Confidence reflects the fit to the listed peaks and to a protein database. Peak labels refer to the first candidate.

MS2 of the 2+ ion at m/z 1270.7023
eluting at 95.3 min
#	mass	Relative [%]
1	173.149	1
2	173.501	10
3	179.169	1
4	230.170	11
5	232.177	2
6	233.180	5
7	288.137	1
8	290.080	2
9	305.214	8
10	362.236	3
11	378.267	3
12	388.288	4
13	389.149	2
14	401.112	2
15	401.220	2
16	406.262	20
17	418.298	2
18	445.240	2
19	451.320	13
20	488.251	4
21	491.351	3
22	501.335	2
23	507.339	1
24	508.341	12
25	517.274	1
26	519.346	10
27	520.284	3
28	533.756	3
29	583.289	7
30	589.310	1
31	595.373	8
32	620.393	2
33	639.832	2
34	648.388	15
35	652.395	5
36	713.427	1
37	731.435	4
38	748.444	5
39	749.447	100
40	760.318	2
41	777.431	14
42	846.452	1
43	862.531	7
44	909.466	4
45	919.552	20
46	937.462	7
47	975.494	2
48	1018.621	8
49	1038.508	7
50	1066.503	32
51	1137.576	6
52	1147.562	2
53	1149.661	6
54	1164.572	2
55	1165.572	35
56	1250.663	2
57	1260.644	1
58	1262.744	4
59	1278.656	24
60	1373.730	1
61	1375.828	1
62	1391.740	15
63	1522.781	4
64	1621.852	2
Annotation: 451.320: y1 +K[TMTpro]; 508.341: y2 +G; 595.373: y3 +S; 652.395: y4 +G; 749.447: y5 +P; 862.531: y6 +L; 919.552: y7 +G; 1018.621: y8 +V; 1149.661: y9 +M; 1262.744: y10 +L; 1375.828: y11 +I; 406.262: b1 +[TMTpro]-T; 519.346: b2 +I; 648.388: b3 +E; 777.431: b4 +E; 937.462: b5 +C[Carbamidomethyl]; 1066.503: b6 +E; 1165.572: b7 +V; 1278.656: b8 +I; 1391.740: b9 +L; 1522.781: b10 +M; 1621.852: b11 +V; 731.435: y5-H2O; 501.335: b2-H2O; 1147.562: b7-H2O; 1260.644: b8-H2O; 1373.730: b9-H2O; 378.267: a1; 491.351: a2; 620.393: a3; 909.466: a5; 1038.508: a6; 1137.576: a7; 1250.663: a8; 288.137: int(MVG); 290.080: int(EC[Carbamidomethyl]); 389.149: int(C[Carbamidomethyl]EV); 401.220: int(LMVG); 305.214: whole tag
Proposed sequence: [TMTpro]-TIEEC[Carbamidomethyl]EVILMVGLPGSGK[TMTpro], confident
Mods: a TMTpro tag on the N-terminus, carbamidomethylation on C5 and a TMTpro tag on K18 | Monoisotopic mass: 2539.3887 Da | Precursor error: +0.5 ppm | Matched intensity: 85% | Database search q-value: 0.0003 | From protein: Heterogeneous nuclear ribonucleoprotein U-like protein 2 (Hnrnpul2, A6HZV0) | Location: 459-476 | Organism: Rattus norvegicus | Measured neutral mass: 2539.390 Da | Residues the ladder does not order: none

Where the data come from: Origin (species): Rattus norvegicus. Sample conditions: material: whole brain. Proteins were digested with trypsin. The measurements used Orbitrap Fusion as the mass spectrometer and HCD for fragmentation.